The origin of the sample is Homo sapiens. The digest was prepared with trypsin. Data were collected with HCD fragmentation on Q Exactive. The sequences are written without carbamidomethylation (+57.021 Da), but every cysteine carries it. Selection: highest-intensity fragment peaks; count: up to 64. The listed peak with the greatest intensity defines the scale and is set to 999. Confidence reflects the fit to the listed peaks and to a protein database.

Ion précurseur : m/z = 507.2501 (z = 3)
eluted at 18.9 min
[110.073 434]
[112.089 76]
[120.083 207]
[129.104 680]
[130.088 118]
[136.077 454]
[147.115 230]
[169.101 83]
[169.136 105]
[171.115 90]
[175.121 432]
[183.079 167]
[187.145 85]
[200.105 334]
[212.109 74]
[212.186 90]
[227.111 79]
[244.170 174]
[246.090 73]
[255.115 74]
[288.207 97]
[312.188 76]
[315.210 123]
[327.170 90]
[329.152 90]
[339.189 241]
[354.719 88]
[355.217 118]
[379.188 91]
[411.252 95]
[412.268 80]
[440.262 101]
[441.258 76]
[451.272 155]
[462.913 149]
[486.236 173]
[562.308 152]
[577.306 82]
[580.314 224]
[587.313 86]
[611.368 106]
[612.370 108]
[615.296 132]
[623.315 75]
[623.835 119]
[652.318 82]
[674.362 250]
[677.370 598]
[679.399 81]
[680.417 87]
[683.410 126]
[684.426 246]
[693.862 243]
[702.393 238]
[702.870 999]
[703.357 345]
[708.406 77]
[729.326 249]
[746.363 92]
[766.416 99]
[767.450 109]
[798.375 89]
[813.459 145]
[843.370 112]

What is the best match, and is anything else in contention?
DRVDENNPEYLR (0.99)

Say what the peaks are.
ion	m/z
imm R-17	112.089
imm Y	136.077
y1	175.121
b2-17	255.115
y2	288.207
y5^2	339.189
y3	451.272
b4	486.236
y4-18	562.308
y4	580.314
y5	677.370
b6	729.326
b7	843.370

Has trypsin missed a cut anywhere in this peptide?
n = 1; after R2.

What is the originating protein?
Alpha-adducin (ADD1, P35611), residues 26 to 37.

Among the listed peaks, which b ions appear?
b4, b6 and b7.